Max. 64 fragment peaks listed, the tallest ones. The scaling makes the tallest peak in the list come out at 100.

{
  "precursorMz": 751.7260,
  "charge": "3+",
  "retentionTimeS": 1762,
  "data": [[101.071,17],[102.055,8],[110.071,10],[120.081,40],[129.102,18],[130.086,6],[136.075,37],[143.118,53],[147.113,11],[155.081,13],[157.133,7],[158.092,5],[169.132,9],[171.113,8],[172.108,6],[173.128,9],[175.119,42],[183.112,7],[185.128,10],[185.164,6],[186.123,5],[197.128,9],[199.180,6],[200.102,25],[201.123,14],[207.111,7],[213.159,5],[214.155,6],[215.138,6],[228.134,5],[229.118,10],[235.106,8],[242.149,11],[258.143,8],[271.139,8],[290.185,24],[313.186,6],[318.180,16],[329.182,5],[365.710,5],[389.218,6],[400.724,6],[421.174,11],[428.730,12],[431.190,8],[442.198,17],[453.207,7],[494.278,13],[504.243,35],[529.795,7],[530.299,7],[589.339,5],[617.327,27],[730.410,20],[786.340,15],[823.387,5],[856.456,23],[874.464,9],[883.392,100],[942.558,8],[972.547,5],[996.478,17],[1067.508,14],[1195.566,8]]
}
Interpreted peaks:
m/z 101.071: imm Q
m/z 102.055: imm E
m/z 120.081: imm F
m/z 136.075: imm Y
m/z 143.118: a1
m/z 155.081: int. PG
m/z 157.133: int. LA-CO
m/z 158.092: y1-NH3
m/z 171.113: b1
m/z 172.108: int. AQ-CO
m/z 173.128: int. LS-CO
m/z 175.119: y1
m/z 183.112: int. LS-H2O
m/z 185.128: int. LA
m/z 200.102: int. AQ
m/z 201.123: int. LS
m/z 229.118: int. DL
m/z 242.149: int. GLA
m/z 258.143: int. LSG
m/z 271.139: int. AQA
m/z 290.185: a2
m/z 313.186: int. LAQ
m/z 318.180: b2
m/z 329.182: int. SGLA
m/z 389.218: b3
m/z 431.190: int. PGFE
m/z 442.198: y7++
m/z 453.207: y3
m/z 504.243: b4
m/z 617.327: b5
m/z 730.410: b6
m/z 786.340: y6
m/z 856.456: b8-H2O
m/z 874.464: b8
m/z 883.392: y7
m/z 996.478: y8
m/z 1067.508: y9
m/z 1195.566: y10
Candidates:
1. (cam)-IFADLLSGLAQALPGFEYDR (85%)
PTMs: carbamidomethylation on the N-terminus | Elemental formula: C104H157N25O31 | Matched intensity: 77% | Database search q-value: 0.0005 | Measured neutral mass: 2252.156 Da

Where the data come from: Digestion of the proteins employed trypsin. Instrument used: Q Exactive HF. Fragmentation used: HCD.